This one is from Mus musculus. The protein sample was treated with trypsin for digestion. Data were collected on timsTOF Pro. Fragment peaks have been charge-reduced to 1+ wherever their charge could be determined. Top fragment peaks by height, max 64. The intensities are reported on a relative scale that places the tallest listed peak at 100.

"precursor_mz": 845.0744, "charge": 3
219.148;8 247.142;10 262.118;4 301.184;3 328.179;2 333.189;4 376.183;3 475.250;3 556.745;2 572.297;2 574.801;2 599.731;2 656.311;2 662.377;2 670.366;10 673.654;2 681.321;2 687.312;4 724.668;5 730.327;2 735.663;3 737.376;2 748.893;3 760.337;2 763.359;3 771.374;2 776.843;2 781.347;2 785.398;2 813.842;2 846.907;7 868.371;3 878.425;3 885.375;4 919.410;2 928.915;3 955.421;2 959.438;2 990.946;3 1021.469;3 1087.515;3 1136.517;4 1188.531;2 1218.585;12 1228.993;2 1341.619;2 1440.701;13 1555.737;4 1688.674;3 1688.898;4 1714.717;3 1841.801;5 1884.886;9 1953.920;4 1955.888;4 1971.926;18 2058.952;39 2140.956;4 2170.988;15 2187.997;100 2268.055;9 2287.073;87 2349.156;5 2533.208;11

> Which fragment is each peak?
219.148,a2
247.142,b2
333.189,y2
475.250,b4
670.366,y5
760.337,b7-H2O
785.398,y6
878.425,y15^2
1021.469,y18-NH3^2
1087.515,y9-NH3
1341.619,b12-NH3
1440.701,y12
1555.737,y13
1884.886,y16
1953.920,y17-H2O
1971.926,y17
2058.952,y18
2170.988,y19-NH3
2187.997,y19
2287.073,y20
2533.208,parent

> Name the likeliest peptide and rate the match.
VFVESSETVDHQAAFTDSHLWK [secure]

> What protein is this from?
Ubiquitin carboxyl-terminal hydrolase 47 (Usp47, Q8BY87), residues 792 to 813.

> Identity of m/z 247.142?
The peak at m/z 247.142 comes from b2, that is, the first 2 residues (VF), charge 1+.

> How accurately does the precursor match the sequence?
The m/z should be 845.0713 in theory, so the error is +3.6 ppm.